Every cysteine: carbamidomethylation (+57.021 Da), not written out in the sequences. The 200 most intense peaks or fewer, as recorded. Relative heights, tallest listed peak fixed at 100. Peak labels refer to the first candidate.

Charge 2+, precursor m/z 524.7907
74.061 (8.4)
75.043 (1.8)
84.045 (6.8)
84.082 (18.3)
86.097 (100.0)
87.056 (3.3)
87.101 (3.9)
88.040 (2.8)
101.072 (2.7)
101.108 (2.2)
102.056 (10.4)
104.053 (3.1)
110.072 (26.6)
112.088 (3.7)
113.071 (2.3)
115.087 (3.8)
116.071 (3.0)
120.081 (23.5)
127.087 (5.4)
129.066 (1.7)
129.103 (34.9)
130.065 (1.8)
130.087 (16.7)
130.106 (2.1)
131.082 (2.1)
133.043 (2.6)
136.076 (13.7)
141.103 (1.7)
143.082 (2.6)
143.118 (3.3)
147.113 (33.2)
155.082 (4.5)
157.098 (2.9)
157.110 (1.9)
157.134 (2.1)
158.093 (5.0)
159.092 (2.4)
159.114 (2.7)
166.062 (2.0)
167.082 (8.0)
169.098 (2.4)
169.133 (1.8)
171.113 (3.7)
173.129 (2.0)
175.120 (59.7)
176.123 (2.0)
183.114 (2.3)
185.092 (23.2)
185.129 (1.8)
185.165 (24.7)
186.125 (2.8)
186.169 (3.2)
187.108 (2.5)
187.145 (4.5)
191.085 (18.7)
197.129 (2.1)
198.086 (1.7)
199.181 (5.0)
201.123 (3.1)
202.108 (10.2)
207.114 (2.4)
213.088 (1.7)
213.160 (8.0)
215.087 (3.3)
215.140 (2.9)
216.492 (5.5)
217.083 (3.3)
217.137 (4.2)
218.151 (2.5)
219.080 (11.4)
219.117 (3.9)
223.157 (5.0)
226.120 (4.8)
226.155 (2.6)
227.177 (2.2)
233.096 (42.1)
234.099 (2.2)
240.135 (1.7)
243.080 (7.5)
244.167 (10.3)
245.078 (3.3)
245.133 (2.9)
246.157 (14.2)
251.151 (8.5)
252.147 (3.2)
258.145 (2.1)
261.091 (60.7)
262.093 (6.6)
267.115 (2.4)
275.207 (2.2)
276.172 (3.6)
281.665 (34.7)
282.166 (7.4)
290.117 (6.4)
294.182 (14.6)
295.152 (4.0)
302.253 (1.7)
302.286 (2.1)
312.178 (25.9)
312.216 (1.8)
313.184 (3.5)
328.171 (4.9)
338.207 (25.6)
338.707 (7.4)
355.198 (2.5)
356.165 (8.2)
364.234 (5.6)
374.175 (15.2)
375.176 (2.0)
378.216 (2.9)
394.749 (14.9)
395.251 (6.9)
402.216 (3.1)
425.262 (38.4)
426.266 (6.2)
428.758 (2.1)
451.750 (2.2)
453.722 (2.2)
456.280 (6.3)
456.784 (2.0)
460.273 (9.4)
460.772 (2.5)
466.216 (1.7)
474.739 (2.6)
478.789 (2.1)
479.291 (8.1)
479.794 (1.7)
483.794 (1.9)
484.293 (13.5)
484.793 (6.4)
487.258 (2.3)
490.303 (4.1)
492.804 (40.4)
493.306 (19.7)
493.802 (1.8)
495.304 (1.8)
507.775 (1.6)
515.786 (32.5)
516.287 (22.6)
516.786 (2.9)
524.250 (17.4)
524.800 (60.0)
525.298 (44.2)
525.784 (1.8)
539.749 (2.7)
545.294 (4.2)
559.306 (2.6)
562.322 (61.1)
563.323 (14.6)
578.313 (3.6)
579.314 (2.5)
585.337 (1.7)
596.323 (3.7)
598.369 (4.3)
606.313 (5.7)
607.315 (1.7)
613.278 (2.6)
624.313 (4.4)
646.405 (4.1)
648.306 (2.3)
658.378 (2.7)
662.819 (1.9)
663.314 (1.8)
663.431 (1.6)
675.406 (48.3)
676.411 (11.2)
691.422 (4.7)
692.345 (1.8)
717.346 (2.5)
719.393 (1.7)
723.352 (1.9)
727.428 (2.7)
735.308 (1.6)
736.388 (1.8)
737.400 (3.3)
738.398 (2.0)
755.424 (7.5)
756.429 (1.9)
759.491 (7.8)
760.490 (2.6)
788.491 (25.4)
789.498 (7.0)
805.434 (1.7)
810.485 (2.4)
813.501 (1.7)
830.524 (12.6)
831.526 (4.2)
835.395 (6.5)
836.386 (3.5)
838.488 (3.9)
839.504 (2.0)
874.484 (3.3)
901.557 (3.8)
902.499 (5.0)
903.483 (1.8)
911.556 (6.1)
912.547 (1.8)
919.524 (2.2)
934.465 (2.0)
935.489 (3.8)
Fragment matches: Imm-L/I = 86.097; y4 = 562.322; b2 = 261.091; y1 = 175.120; y5 = 675.406; a2 = 233.096; y3 = 425.262; y4(2+) = 281.665; precursor-H2O(2+) = 515.786; Imm-H = 110.072; y2 = 312.178; y5(2+) = 338.207; y6 = 788.491; precursor-H2O(2+) M+1 = 516.287; b3 = 374.175; y6(2+) = 394.749; y4 M+1 = 563.323; y5 M+1 = 676.411; a1 = 102.056; y7(2+) = 460.273; int. LH = 251.151; b3-H2O = 356.165; b2-H2O = 243.080; y4(2+) M+1 = 282.166; y5(2+) M+1 = 338.707; y6 M+1 = 789.498; y6(2+) M+1 = 395.251; Imm-E-H2O = 84.045; b2 M+1 = 262.093; y3 M+1 = 426.266; b5-H2O = 606.313; int. ILH = 364.234; int. IL-CO = 199.181; y7-NH3 = 902.499; int. LH-CO = 223.157; y1-NH3 = 158.093; b5 = 624.313; int. MI-CO = 217.137; y4-NH3 = 545.294; y2-NH3 = 295.152; Imm-L/I M+1 = 87.101; a5 = 596.323; Imm-R-NH3 = 112.088; y2 M+1 = 313.184; b6 = 737.400; Imm-M = 104.053; int. MI = 245.133; precursor-H2O(2+) M+2 = 516.786; y5-NH3 = 658.378; y7(2+) M+1 = 460.772; b4 = 487.258; int. IL = 227.177; a2 M+1 = 234.099; y7 = 919.524; y1 M+1 = 176.123; b3 M+1 = 375.176; b6 M+1 = 738.398; y1-H2O = 157.110; b5-H2O M+1 = 607.315; b6-H2O = 719.393
ID: EMILHLHR (near certain)
Chemical formula: C46H77N15O11S
Error: +2.0 ppm
Matched intensity: 50%
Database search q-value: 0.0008
Protein match: Ribulose bisphosphate carboxylase large chain (rbcL, D1J7D6)
Taxon: Ectocarpus siliculosus
Specificity: one end was not made by the enzyme
Order not shown by the fragments: none

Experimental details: Sample origin: Ectocarpus siliculosus. The digesting enzyme was trypsin. Note that the data were acquired on Q Exactive HF-X with HCD fragmentation.